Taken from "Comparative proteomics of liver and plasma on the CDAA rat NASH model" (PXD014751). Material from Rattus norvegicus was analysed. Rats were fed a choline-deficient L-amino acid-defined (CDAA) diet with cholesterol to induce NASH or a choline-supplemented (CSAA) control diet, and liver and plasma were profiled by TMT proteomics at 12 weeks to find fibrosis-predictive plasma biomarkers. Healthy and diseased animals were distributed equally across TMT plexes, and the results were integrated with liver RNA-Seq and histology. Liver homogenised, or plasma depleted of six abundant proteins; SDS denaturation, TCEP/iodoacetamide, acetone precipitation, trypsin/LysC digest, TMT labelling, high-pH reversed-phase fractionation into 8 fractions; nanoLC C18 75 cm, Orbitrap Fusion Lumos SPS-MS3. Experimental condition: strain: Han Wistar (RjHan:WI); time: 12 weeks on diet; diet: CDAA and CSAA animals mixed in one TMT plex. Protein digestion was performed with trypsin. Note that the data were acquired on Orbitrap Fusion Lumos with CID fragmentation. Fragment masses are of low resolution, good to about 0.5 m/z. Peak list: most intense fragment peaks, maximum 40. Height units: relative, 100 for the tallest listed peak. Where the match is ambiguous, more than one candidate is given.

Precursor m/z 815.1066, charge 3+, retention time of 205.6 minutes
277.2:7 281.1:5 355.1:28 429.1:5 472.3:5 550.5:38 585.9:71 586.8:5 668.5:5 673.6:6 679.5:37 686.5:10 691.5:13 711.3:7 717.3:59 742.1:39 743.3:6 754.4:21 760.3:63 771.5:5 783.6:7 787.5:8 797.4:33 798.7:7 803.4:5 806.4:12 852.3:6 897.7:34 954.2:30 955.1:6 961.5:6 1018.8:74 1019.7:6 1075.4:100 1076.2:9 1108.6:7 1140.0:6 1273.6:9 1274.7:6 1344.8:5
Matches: {"[TMT6plex]-TQDPAK[TMT6plex]APNTPDVLEIEF": "99%"}
Modified residues: a TMT 6/10/11-plex tag on the N-terminus and a TMT 6/10/11-plex tag on K6 | Elemental formula: C104[13C]8H177N23[15N]2O35 | Explained intensity: 53% | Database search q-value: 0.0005 | From protein: Argininosuccinate synthase (Ass1, P09034) | Species: Rattus norvegicus | Precursor neutral mass: 2442.298 Da | Termini: one end was not made by the enzyme
Peak annotations:
  277.2 y2-H2O
  550.5 b6^2
  585.9 b7^2
  691.5 b9^2
  742.1 b10^2
  897.7 b13^2
  954.2 b14^2
  961.5 y8
  1018.8 b15^2
  1075.4 b16^2
  1273.6 y11
  1274.7 y11 13C
  1344.8 y12